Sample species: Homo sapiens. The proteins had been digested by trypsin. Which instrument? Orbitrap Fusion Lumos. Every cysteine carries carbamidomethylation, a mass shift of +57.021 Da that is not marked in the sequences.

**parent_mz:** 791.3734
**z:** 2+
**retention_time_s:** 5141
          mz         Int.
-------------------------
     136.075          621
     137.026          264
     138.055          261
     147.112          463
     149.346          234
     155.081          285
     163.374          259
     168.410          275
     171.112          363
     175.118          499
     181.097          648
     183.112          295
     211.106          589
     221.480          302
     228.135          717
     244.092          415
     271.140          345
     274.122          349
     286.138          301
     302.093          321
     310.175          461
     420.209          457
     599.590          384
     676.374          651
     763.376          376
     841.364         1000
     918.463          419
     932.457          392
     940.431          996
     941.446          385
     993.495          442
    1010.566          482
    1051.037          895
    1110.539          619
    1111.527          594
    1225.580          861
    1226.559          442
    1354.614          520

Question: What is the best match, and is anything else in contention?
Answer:
#1 LNEDGLVSWEEYK, 0.99

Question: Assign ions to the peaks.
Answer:
147.112	y1
310.175	y2
841.364	y6
940.431	y7
1110.539	y9
1225.580	y10
1354.614	y11
228.135	b2
211.106	b2-NH3
286.138	DGL internal
136.075	immonium Y

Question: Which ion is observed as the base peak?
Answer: The signal at m/z 841.364 is annotated y6: the last 6 residues (SWEEYK), charge 1+.

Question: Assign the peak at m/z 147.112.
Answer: m/z 147.112, ion y1, the last residue (K), charge 1+.